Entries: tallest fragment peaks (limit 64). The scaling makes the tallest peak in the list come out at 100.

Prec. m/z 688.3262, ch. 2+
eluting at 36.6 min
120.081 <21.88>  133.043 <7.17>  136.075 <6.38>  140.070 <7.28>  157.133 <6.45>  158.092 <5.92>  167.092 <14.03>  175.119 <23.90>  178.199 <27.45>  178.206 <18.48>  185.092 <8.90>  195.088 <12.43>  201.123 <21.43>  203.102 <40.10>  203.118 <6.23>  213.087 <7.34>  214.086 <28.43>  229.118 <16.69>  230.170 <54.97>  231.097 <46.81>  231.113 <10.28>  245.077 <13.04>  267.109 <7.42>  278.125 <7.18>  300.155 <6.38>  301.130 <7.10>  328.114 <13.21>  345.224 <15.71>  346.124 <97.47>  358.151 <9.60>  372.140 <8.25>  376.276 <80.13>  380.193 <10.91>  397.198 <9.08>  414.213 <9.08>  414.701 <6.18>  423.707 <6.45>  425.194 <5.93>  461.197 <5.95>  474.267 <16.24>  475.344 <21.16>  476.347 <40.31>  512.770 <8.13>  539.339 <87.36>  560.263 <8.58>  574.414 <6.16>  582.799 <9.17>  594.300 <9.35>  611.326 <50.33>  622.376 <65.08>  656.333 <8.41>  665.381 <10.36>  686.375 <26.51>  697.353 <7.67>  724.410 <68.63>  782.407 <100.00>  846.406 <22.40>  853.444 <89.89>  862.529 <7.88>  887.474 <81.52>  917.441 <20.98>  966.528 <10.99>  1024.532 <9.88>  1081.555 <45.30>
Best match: TEDLAC(cam)M(ox)YK(tmt)
Est. probability: 0.99
Chemical formula: C55[13C]4H95N12[15N]O20S2 | Mass error: +1.2 ppm | Share of listed intensity explained: 54% | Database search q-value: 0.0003 | Measured neutral mass: 1374.638 Da | Order not fixed by the main ion series: T1-E2
Interpreted peaks:
- immonium C(cam), 133.043
- immonium Y, 136.075
- a2, 203.102
- b2-H2O, 213.087
- intact tag, 230.170
- b2, 231.097
- internal DLA, 300.155
- b3-H2O, 328.114
- b3, 346.124
- y1, 376.276
- y4^2+, 423.707
- y2, 539.339
- y3-CH4SO, 622.376
- y3, 686.375
- y4-CH4SO, 782.407
- y4, 846.406
- y5-CH4SO, 853.444
- y5, 917.441
- y6-CH4SO, 966.528
- y7-CH4SO, 1081.555

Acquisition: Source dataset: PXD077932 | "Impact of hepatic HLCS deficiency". Sample from Mus musculus. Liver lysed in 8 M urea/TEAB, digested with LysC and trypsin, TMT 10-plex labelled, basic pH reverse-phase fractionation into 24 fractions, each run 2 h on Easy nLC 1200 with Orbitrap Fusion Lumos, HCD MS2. Sample conditions: run type: fraction series; material: liver; genotype: Hlcs floxed; time: 24 h fasted; tmt mix: eGFP-injected control and iCre-injected Hlcs liver knockout; fraction: 5. Enzyme used for proteolysis: trypsin. MS/MS on Orbitrap Fusion Lumos, fragmentation by HCD.